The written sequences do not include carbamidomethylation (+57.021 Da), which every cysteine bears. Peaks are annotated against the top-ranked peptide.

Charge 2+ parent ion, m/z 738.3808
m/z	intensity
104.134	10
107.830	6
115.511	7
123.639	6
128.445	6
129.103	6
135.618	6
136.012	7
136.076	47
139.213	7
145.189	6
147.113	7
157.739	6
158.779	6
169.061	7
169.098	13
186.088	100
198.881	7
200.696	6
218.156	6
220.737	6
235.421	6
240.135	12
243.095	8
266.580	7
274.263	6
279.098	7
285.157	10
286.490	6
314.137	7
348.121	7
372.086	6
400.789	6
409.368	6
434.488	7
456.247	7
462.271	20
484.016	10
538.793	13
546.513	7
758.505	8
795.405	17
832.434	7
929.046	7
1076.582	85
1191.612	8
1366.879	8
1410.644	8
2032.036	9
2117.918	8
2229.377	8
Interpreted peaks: 186.088 -> b2, 1076.582 -> y10, 462.271 -> y4, 795.405 -> y7, 538.793 -> y10^2+, 169.098 -> int. PA, 285.157 -> b3, 1191.612 -> y11, 169.061 -> b2-17, 147.113 -> y1, 129.103 -> y1-18
Peptide call: ANVDPALGEFPFAK
Confidence: probable, 90%
Alternatives: none
Modifications: none | Molecular formula: C69H102N16O20 | Cleavages seen: 6 of 13 | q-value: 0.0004 | Protein: Zinc finger CCHC domain-containing protein 9 (Zcchc9, Q8R1J3) | Taxon: Mus musculus | Precursor neutral mass: 1474.747 Da | Stretches of unproven order: A1-N2, P5-L7, G8-F10, P11-A13

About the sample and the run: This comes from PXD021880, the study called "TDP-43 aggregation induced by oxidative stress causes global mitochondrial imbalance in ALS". Sample: Mus musculus. Enzyme: trypsin. The mass spectrometer was Q Exactive HF. Processing: isotope clusters collapsed and converted to charge 1; other peaks left as measured.